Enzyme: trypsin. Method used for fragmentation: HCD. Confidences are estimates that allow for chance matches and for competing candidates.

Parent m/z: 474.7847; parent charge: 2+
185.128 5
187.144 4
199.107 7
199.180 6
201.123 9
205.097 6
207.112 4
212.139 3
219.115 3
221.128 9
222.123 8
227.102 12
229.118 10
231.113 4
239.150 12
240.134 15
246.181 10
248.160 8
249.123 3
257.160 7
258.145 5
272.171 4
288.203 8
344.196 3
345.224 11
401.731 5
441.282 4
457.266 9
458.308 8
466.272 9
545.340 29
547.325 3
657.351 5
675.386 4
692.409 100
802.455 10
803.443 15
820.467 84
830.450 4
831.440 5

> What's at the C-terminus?
R, that is, arginine.

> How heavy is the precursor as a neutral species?
A neutral mass of 947.555 Da follows from (m/z − 1.00728) × 2.

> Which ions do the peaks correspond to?
SL internal at 201.12 | b2-H2O at 239.15 | b2-NH3 at 240.13 | b2 at 257.16 | SLG internal at 258.15 | y2 at 288.20 | y3 at 345.22 | y7-H2O²⁺ at 401.73 | y4-NH3 at 441.28 | y4 at 458.31 | parent-NH3²⁺ at 466.27 | y5 at 545.34 | y6-NH3 at 675.39 | y6 at 692.41 | y7-H2O at 802.46 | y7-NH3 at 803.44 | y7 at 820.47

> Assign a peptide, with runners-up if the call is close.
KQFSLGIR (99%)

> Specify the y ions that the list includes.
y2, y3, y4, y5, y6 and y7.

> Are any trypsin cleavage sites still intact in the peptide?
Uncut after K1; total 1.